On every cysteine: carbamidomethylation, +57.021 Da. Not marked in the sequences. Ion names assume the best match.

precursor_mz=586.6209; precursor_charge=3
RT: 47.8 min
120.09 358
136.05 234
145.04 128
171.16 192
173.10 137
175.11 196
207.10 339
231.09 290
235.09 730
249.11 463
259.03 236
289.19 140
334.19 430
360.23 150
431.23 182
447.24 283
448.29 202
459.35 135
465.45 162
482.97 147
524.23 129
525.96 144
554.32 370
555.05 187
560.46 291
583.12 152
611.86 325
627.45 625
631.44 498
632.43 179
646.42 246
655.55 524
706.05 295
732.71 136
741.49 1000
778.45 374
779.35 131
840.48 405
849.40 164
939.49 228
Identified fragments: [(741.49, "y15++"), (655.55, "y13++"), (631.44, "y6+"), (249.11, "a2+"), (778.45, "y7+"), (554.32, "y11++"), (120.09, "imm(F)"), (611.86, "y12++"), (706.05, "y14++"), (560.46, "y5+"), (447.24, "y4+"), (646.42, "y13-H2O++"), (259.03, "b2-H2O+"), (175.11, "y1+"), (431.23, "b4-H2O+"), (632.43, "y6+ isotope"), (849.40, "y8+"), (360.23, "y3+"), (525.96, "y10++"), (779.35, "y7+ isotope")]
Peptide candidates:
  EFATSN[Deamidated]GSNAFALSGKR | 0.85
  EFATSNGSN[Deamidated]AFALSGKR | 0.05
  EFATSNGSN[Deamidated]AFAISGKR | 0.05
Elemental formula: C75H116N22O27; Calculated mass: 1756.8380 Da; Precursor error: +1.6 ppm; Intensity explained: 56%

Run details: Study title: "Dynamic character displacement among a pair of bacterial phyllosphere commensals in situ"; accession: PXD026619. Organisms in this study: Rhizobium sp. Leaf68 and Sphingomonas sp. Leaf257. Peptides were generated by digestion with trypsin. The peptide ions were fragmented by HCD; the mass spectrometer was Orbitrap Fusion. Fragment tolerance: 0.5 m/z.